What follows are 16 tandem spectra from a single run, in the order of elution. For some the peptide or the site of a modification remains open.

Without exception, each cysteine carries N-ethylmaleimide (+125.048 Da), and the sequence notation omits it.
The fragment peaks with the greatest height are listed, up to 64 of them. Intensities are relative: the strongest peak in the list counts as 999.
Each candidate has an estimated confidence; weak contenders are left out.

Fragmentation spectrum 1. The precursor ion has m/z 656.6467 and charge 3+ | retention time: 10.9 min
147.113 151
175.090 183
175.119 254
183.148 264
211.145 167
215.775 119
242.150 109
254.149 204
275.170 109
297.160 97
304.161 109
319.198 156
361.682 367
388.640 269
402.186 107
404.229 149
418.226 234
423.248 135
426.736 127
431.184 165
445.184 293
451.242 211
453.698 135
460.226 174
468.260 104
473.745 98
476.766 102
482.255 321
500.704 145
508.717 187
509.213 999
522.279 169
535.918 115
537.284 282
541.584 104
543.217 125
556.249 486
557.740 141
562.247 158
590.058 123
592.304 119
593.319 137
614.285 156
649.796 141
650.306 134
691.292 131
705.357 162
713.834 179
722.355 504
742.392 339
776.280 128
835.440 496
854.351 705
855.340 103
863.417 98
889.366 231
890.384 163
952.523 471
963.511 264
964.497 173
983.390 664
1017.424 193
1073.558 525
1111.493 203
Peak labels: no ion series assigned
ID: no peptide assigned
Measured neutral mass: 1966.918 Da

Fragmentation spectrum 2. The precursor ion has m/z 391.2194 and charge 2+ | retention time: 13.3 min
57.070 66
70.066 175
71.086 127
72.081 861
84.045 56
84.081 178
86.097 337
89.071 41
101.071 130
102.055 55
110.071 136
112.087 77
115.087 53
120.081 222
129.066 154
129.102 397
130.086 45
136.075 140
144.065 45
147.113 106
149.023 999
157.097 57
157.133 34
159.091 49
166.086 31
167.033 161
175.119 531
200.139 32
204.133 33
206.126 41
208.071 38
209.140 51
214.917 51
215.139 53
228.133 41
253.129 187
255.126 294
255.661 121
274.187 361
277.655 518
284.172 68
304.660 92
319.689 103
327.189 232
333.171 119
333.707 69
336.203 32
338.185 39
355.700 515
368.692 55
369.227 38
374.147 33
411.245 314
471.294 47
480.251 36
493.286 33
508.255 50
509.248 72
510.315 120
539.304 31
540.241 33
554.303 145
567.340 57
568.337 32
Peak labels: no ion series assigned
ID: unidentified
Measured neutral mass: 780.424 Da

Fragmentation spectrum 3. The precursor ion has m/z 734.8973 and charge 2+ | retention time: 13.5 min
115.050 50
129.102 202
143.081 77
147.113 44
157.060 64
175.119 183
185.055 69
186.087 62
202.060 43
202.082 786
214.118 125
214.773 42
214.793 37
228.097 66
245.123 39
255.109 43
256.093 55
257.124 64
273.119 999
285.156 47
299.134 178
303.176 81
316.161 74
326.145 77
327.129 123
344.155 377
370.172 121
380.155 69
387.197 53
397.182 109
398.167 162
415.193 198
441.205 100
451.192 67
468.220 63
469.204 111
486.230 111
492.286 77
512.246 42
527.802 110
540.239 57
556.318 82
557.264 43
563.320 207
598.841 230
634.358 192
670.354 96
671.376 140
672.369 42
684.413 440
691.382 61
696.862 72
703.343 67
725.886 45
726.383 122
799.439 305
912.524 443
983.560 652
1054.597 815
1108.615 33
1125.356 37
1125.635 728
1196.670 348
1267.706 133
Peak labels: y(1)-H2O (129.102), y(1) (147.113), b(2) (186.087), b(3) (257.124), LGN internal (285.156), a(4) (316.161), b(4)-H2O (326.145), b(4)-NH3 (327.129), b(4) (344.155), a(5) (387.197), b(5)-H2O (397.182), b(5)-NH3 (398.167), b(5) (415.193), y(11)^2 (527.802), y(12)^2 (563.320), precursor-H2O^2 (725.886), precursor-NH3^2 (726.383), y(11) (1054.597), y(12)-NH3 (1108.615), y(12) (1125.635)
ID: NAASALGNLGPEGLGK
Estimated probability: 30%
Measured neutral mass: 1467.780 Da

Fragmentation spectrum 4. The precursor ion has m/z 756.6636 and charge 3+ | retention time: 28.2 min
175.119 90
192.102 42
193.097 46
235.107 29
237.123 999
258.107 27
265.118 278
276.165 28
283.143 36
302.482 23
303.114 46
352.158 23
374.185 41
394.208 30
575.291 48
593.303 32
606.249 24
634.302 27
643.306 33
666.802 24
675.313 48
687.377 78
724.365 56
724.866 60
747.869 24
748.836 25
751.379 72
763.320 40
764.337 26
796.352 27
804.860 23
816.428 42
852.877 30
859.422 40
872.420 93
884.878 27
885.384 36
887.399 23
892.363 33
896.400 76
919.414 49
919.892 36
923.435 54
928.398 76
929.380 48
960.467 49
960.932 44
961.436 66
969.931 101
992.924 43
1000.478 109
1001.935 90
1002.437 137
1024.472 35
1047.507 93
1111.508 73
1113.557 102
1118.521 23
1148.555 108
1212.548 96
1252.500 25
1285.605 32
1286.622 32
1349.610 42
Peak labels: no ion series assigned
ID: no reliable match
Measured neutral mass: 2266.969 Da

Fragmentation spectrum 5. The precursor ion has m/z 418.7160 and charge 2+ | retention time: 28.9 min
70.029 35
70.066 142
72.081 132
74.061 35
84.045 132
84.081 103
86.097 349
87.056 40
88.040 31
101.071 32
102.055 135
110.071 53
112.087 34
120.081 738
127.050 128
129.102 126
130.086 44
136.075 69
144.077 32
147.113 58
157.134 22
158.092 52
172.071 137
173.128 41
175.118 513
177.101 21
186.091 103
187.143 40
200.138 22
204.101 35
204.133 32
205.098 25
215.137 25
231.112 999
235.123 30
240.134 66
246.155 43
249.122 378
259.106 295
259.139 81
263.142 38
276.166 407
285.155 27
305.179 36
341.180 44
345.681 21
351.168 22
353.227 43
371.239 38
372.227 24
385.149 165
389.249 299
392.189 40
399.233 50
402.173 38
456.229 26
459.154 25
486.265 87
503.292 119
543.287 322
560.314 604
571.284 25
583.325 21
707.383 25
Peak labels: immonium T (74.061), immonium E-H2O (84.045), immonium L/I (86.097), immonium N (87.056), a(1) (102.055), immonium R-NH3 (112.087), immonium F (120.081), GN-CO internal (144.077), y(1)-NH3 (158.092), GN internal (172.071), y(1) (175.118), FG-CO internal (177.101), LT-CO internal (187.143), FG internal (205.098), LT internal (215.137), a(2) (249.122), b(2)-H2O (259.106), y(2)-NH3 (259.139), y(2) (276.166), GNL internal (285.155), y(6)-NH3^2 (345.681), y(3)-H2O (371.239), y(3)-NH3 (372.227), y(3) (389.249), y(4)-NH3 (486.265), y(4) (503.292), y(5)-NH3 (543.287), y(5) (560.314), y(6) (707.383)
ID: EFGNLTR
Estimated probability: 98%
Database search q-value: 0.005 | Measured neutral mass: 835.417 Da | Order not shown by the fragments: none

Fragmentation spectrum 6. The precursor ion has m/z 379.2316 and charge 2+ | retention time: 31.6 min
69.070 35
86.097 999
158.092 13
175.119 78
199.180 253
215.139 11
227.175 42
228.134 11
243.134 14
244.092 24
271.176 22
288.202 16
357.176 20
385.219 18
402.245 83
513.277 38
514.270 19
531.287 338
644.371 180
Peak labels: immonium L/I (86.097), y(1)-NH3 (158.092), y(1) (175.119), a(2) (199.180), b(2) (227.175), GAD internal (244.092), y(2)-NH3 (271.176), y(2) (288.202), LGAD internal (357.176), y(3)-H2O (385.219), y(5)-H2O (513.277), y(5) (531.287), y(6) (644.371)
ID: LLGADIR
Estimated probability: 75%
Measured neutral mass: 756.449 Da

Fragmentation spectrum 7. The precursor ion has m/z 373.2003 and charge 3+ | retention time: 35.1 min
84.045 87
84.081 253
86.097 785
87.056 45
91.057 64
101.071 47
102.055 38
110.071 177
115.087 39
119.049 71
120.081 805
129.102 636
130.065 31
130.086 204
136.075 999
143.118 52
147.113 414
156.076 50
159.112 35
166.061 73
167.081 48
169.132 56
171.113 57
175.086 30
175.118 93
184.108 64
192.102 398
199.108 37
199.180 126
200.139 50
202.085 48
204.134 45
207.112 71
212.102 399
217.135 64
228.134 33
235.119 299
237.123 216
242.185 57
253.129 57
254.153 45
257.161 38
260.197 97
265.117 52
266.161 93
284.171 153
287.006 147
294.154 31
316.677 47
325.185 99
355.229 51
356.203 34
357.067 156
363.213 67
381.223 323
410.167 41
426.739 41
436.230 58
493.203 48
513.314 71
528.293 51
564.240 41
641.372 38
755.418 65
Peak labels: no ion series assigned
ID: none found
Measured neutral mass: 1116.579 Da

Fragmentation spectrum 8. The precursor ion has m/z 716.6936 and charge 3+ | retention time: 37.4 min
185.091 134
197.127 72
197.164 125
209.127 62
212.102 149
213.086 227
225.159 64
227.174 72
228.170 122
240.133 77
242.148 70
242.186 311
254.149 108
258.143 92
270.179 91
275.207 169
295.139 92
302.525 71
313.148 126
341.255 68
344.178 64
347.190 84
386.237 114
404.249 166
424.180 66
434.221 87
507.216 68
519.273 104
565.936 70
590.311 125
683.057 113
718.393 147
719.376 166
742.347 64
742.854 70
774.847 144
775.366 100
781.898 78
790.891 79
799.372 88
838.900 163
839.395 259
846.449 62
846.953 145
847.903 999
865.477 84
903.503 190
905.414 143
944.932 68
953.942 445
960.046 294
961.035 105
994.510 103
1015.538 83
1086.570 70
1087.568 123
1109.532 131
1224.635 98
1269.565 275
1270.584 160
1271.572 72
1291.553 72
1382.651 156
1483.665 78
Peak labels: no ion series assigned
ID: no peptide assigned
Measured neutral mass: 2147.059 Da

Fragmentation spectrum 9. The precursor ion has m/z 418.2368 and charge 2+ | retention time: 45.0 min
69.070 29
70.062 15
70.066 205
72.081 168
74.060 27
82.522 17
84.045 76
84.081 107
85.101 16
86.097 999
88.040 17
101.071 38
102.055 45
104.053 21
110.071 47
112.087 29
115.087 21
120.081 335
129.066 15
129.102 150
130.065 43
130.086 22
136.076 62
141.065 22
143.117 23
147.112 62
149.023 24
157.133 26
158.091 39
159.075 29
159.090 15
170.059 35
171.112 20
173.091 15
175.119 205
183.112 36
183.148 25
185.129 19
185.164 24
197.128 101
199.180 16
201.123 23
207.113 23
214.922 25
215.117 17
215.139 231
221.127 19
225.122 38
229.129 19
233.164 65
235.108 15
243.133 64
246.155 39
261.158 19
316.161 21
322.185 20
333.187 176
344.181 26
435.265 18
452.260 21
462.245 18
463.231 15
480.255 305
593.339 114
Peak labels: immonium E-H2O (84.045), immonium L/I (86.097), a(1) (102.055), immonium R-NH3 (112.087), immonium F (120.081), SA-H2O internal (141.065), y(1)-NH3 (158.091), SA internal (159.075), y(1) (175.119), FS-CO internal (207.113), a(2) (215.139), b(2)-H2O (225.122), y(2)-NH3 (229.129), IF-CO internal (233.164), FS internal (235.108), b(2) (243.133), y(2) (246.155), IF internal (261.158), y(3)-NH3 (316.161), y(3) (333.187), y(4)-H2O (462.245), y(4)-NH3 (463.231), y(4) (480.255), y(5) (593.339)
ID: ELIFSAR
Estimated probability: 85%
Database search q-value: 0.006 | Measured neutral mass: 834.459 Da | Order not shown by the fragments: E1-L2

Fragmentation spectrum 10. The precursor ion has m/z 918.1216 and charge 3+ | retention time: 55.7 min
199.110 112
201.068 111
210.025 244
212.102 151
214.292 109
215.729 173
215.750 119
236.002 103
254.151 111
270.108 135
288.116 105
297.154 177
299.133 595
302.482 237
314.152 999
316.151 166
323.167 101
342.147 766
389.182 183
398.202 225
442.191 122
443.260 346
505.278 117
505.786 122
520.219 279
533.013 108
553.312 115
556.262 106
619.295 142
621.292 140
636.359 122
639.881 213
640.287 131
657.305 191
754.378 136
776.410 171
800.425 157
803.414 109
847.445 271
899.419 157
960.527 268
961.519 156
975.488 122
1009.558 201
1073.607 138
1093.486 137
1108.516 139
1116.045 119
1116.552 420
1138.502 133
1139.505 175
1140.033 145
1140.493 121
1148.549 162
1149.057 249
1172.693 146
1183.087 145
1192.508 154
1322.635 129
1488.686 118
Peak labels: no ion series assigned
ID: no peptide assigned
Measured neutral mass: 2751.343 Da

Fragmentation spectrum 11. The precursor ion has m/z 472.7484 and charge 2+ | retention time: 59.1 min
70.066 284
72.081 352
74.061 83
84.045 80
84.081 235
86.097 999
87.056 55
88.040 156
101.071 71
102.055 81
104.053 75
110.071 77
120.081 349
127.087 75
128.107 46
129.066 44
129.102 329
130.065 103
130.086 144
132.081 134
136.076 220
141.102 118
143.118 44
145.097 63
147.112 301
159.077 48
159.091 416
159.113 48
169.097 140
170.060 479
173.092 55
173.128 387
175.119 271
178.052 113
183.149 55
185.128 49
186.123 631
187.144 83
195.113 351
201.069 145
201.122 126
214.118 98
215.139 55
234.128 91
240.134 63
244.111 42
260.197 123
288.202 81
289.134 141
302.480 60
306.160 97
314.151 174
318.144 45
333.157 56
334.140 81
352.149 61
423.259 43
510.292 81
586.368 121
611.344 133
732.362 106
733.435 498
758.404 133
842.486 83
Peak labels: immonium T (74.061), immonium K-NH3 (84.081), immonium L/I (86.097), immonium F (120.081), y(1)-H2O (129.102), y(1)-NH3 (130.086), immonium Y (136.076), y(1) (147.112), immonium W (159.091), y(2) (260.197), a(2) (306.160), TSY-H2O internal (334.140), TSY internal (352.149), y(3) (423.259), y(4) (510.292), y(5) (611.344), y(6) (758.404)
ID: WFTSYLK
Estimated probability: 98%
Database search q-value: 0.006 | Measured neutral mass: 943.482 Da | Order not shown by the fragments: none

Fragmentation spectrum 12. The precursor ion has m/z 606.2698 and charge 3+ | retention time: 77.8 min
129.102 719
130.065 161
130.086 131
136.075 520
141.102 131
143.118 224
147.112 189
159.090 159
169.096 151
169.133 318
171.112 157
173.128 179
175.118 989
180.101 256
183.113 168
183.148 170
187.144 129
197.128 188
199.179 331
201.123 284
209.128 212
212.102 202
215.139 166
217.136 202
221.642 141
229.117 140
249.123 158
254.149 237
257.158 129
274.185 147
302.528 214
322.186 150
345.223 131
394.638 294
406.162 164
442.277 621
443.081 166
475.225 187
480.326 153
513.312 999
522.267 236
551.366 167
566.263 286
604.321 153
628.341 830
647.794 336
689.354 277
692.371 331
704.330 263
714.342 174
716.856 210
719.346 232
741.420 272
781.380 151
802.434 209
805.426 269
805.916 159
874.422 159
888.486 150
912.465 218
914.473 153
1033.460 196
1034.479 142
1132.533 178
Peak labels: no ion series assigned
ID: unassigned
Measured neutral mass: 1815.788 Da

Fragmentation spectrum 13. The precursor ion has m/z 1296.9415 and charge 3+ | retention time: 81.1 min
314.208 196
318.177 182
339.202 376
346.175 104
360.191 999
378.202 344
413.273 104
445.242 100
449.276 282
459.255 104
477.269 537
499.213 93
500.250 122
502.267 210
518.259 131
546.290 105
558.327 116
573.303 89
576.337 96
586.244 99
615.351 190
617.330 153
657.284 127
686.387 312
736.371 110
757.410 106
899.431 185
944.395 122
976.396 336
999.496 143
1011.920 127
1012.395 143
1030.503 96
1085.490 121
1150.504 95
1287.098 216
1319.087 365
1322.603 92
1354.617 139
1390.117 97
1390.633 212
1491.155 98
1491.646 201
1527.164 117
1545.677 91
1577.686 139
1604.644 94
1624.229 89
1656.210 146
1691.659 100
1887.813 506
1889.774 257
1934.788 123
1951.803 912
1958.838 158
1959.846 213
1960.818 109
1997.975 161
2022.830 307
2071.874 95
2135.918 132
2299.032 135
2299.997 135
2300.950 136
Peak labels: no ion series assigned
ID: unknown
Measured neutral mass: 3887.803 Da

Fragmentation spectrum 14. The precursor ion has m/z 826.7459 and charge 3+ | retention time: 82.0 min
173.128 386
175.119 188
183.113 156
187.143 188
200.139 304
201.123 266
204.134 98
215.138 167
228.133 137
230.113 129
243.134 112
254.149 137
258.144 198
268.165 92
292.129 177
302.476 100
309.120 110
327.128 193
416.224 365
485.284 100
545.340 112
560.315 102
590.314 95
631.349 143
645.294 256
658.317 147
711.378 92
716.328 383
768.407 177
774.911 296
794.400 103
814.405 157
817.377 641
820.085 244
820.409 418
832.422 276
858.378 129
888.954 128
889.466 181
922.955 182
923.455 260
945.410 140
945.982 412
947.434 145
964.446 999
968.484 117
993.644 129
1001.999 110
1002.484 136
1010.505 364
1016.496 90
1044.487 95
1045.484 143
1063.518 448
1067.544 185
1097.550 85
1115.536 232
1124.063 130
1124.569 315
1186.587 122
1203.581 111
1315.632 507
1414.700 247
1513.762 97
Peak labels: no ion series assigned
ID: no confident match
Measured neutral mass: 2477.216 Da

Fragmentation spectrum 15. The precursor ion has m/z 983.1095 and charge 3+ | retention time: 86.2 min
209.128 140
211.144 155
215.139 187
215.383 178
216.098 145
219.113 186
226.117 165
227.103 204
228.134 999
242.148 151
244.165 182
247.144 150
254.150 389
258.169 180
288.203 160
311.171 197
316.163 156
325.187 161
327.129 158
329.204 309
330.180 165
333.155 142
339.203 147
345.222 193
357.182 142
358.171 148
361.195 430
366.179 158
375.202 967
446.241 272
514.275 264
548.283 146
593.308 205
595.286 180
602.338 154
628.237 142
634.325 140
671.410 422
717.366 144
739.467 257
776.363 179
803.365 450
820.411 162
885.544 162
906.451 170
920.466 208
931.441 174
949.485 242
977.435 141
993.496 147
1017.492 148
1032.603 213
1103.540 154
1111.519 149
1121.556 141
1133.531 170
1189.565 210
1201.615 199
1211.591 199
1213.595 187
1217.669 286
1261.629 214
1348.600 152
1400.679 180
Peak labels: no ion series assigned
ID: no confident match
Measured neutral mass: 2946.307 Da

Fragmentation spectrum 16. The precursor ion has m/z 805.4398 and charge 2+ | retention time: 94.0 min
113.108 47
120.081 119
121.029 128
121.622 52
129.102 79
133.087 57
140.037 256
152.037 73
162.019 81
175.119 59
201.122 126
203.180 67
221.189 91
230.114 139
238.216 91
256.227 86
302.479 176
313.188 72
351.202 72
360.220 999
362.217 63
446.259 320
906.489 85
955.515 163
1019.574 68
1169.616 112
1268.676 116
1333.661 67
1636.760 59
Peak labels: no ion series assigned
ID: no peptide assigned
Measured neutral mass: 1608.865 Da

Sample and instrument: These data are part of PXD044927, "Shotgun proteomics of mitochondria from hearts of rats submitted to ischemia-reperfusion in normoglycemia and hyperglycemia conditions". Sample organism: Rattus norvegicus. Experimental condition: material: cardiac mitochondria; treatment: ex vivo ischemia-reperfusion; medium: hyperglycemic Krebs-Henseleit buffer. Proteins were digested with trypsin. The data come from Q Exactive HF.